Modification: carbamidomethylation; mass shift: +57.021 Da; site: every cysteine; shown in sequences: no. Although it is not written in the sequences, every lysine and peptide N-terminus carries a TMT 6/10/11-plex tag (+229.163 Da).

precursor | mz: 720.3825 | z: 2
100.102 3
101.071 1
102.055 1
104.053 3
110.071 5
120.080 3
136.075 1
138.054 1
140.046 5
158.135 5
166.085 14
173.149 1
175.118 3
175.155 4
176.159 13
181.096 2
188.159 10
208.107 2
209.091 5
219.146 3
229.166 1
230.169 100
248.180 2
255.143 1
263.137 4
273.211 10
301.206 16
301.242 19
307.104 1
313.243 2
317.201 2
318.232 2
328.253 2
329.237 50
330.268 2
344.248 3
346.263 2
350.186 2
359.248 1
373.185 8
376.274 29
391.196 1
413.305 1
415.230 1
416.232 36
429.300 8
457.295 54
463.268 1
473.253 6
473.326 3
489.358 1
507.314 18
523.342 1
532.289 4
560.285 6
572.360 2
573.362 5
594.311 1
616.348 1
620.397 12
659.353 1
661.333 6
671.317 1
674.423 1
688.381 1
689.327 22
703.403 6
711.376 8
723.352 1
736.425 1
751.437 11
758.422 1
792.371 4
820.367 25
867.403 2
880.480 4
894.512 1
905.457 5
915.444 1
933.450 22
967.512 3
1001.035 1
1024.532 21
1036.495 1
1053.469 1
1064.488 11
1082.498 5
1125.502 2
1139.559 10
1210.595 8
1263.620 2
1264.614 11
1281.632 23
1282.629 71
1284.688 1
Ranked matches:
- ADGSEMLMK (confident)
Mods: only the fixed ones | Elemental formula: C55[13C]8H108N12[15N]2O19S2 | Theoretical neutral mass: 1438.7566 Da | Matched intensity: 49% | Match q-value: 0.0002 | Taxon: Nematostella vectensis | Neutral mass: 1438.750 Da | Order taken from the database: none
Peak identities: {"Imm-E": 102.055, "Imm-M": 104.053, "whole tag": 230.169, "a1": 273.211, "b1": 301.206, "y1-NH3": 359.248, "y1": 376.274, "b2": 416.232, "b3": 473.253, "y2": 507.314, "a4": 532.289, "b4": 560.285, "y3": 620.397, "a5": 661.333, "b5-H2O": 671.317, "b5": 689.327, "precursor-H2O^2": 711.376, "y4": 751.437, "a6": 792.371, "b6": 820.367, "y5": 880.480, "a7": 905.457, "b7-H2O": 915.444, "b7": 933.450, "y6": 967.512, "y7": 1024.532, "a8": 1036.495, "b8": 1064.488, "y8": 1139.559}

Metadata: Organism of origin: Nematostella vectensis. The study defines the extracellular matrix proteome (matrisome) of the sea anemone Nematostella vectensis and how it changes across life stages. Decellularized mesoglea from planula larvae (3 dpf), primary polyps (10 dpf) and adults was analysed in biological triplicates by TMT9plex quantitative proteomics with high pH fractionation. Sample conditions: material: decellularized mesoglea (extracellular matrix). The enzyme used for digestion was trypsin. Measurements were performed with Q Exactive as the instrument.